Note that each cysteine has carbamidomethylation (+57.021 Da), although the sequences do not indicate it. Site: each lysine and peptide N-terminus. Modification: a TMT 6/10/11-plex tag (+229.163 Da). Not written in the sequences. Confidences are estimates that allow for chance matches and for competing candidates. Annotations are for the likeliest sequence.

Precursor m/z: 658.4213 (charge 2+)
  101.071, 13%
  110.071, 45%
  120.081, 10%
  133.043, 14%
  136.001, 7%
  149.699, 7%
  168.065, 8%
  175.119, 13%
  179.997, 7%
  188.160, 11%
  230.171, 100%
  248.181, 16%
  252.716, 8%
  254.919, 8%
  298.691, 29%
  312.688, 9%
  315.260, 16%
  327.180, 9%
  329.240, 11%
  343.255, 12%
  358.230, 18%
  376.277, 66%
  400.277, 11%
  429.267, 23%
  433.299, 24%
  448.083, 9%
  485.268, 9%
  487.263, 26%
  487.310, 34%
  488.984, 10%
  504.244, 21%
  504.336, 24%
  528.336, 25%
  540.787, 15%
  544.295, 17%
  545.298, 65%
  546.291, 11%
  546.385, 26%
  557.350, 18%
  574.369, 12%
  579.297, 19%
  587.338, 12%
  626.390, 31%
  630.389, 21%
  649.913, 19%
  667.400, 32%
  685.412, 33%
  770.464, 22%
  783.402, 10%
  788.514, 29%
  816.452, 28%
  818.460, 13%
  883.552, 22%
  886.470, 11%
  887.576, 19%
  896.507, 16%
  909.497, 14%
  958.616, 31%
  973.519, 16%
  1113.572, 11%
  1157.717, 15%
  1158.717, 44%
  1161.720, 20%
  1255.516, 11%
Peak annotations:
376.277 → y1
433.299 → y2
546.385 → y3
788.514 → y5
887.576 → y6
958.616 → y7
358.230 → b1
429.267 → b2
528.336 → b3
770.464 → b5
883.552 → b6
649.913 → precursor-NH3^2
101.071 → imm. Q
230.171 → whole tag
Rank 1: QAVELLGK - high
Elemental formula: C54[13C]8H108N12[15N]2O16; Theoretical neutral mass: 1314.8277 Da; Backbone bonds with an ion: 6 of 7; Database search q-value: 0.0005; From protein: Gamma-soluble NSF attachment protein (NAPG, A0ABI7W8V1); Taxon: Felis catus
Apparently also in the isolation window: VVEQMCVTQYQK, 3+, precursor 657.69. Ions: y2 504.336, b3 557.350, y3 667.400, b4 685.412, b5 816.452, y5 896.507

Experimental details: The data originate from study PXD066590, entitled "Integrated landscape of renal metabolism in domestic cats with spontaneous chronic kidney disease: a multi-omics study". The biological source of the sample is Felis catus. Experimental condition: material: kidney medulla. Cleaved with trypsin. Mass spectrometer used: Orbitrap Fusion Lumos.